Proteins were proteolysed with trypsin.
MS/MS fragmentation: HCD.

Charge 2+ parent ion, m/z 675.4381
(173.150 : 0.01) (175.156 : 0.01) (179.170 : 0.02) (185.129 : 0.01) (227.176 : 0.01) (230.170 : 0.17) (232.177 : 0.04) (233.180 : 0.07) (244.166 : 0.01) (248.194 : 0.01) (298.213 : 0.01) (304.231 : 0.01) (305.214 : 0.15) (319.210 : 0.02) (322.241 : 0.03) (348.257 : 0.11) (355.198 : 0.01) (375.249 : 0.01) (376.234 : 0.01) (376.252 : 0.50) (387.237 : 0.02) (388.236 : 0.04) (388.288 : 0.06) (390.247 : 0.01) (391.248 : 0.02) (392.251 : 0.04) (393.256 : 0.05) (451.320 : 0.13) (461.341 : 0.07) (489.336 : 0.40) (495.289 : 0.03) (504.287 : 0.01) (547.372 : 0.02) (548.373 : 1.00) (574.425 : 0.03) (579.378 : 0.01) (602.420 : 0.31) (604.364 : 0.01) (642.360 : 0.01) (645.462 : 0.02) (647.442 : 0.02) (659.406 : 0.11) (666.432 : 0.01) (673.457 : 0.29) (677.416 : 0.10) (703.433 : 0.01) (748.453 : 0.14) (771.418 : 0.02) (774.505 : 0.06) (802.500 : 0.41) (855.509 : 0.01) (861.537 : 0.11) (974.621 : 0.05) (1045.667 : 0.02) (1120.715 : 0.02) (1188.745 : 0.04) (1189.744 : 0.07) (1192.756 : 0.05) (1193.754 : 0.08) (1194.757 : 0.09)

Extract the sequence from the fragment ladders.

For precursor m/z 675.4381 and charge 2+: neutral mass 1348.862 Da.

y series, reading in from the C-terminus, initial value water plus a proton (19.018):
y1 451.320: +432.302 = K(+304.21)
y2 548.373: +97.053 = P
y3 677.416: +129.043 = E
y4 748.453: +71.037 = A
y5 861.537: +113.084 = L/I
y6 974.621: +113.084 = L/I
Step from the final y ion to the whole peptide (MH+): 375.25 = A with the terminal +304.21

Here is the b series, read from the N-terminus and starting from a proton (1.007):
b1 376.252: +375.245 = A with the terminal +304.21
b2 489.336: +113.084 = L/I
b3 602.420: +113.084 = L/I
b4 673.457: +71.037 = A
b5 802.500: +129.043 = E
Remainder from the last b ion to MH+ minus water: 529.36 = perhaps K(+304.21) + P (order unknown)

The matched peptide reads [TMTpro]-AILAEPK[TMTpro] and has a calculated mass of 1348.858 Da. Caveat: nothing in these steps tells L from I.

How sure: confident
Fragment annotation:
| m/z | ion |
|---|---|
| 185.129 | LA internal |
| 227.176 | IL internal |
| 298.213 | ILA internal |
| 305.214 | tag ion |
| 348.257 | a1 |
| 376.252 | b1 |
| 451.320 | y1 |
| 461.341 | a2 |
| 489.336 | b2 |
| 548.373 | y2 |
| 574.425 | a3 |
| 602.420 | b3 |
| 645.462 | a4 |
| 659.406 | y3-H2O |
| 666.432 | precursor-H2O^2+ |
| 673.457 | b4 |
| 677.416 | y3 |
| 748.453 | y4 |
| 774.505 | a5 |
| 802.500 | b5 |
| 861.537 | y5 |
| 974.621 | y6 |